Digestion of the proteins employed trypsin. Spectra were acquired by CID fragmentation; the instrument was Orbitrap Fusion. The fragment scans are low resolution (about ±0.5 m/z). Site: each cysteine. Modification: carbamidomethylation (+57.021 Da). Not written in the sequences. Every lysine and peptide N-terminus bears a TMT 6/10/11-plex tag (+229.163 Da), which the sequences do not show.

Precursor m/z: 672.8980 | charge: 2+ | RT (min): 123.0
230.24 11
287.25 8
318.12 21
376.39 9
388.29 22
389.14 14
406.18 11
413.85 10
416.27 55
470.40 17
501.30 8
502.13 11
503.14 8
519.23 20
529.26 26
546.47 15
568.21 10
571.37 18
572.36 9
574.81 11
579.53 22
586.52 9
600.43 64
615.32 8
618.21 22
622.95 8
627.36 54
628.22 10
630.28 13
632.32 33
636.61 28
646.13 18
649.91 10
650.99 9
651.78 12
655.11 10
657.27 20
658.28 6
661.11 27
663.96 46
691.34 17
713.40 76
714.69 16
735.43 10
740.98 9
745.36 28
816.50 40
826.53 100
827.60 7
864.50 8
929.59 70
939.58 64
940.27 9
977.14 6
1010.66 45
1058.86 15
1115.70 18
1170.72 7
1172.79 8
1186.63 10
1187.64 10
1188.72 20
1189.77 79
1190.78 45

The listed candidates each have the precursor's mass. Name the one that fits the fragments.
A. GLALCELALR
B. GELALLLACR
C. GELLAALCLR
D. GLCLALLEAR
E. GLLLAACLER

B, namely GELALLLACR. b and y ions with a match: 3 for A, 16 for B, 9 for C, 3 for D and 4 for E.

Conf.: 99%
Explained peaks: 287.25 [b1] | 318.12 [y2-NH3] | 388.29 [a2] | 406.18 [y3] | 416.27 [b2] | 501.30 [a3] | 519.23 [y4] | 529.26 [b3] | 600.43 [b4] | 615.32 [y5-NH3] | 632.32 [y5] | 663.96 [parent-H2O++] | 713.40 [b5] | 745.36 [y6] | 816.50 [y7] | 826.53 [b6] | 827.60 [b6 isotope] | 929.59 [y8] | 939.58 [b7] | 1010.66 [b8] | 1170.72 [b9]